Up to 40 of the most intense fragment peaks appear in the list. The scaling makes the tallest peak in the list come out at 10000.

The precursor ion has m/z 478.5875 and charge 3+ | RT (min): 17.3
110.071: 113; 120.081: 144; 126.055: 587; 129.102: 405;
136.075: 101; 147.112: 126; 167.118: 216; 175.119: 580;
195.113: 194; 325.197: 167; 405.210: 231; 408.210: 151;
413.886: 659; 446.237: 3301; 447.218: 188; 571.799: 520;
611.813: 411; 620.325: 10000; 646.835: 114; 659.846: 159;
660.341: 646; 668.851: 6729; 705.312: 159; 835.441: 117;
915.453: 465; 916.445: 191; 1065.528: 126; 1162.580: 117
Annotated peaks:
175.12 y1+ +R
405.21 y3+ +TE
705.31 y6+ +GNE
915.45 y8+ +PL
571.80 y10++ +AR
620.33 y11++ +P
413.89 y11+++
668.85 y12++ +P
446.24 y12+++
195.11 b2+ +PP
611.81 y11-NH3++
659.85 y12-H2O++
660.34 y12-NH3++
167.12 a2+
325.20 int. PAR
Best candidate: PPPARPLGNETER
Confidence: confident
Modified residues: none; Chemical formula: C61H100N20O20; Mass error: -1.1 ppm; Intensity explained: 91%; Cleavages seen: 7 of 12; Measured neutral mass: 1432.741 Da; Order not fixed by the main ion series: A4-R5, P6-L7, G8-E10, T11-E12

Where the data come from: Recorded for this sample: run type: standard. Fragmentation was done with HCD. The peptides are synthetic standards.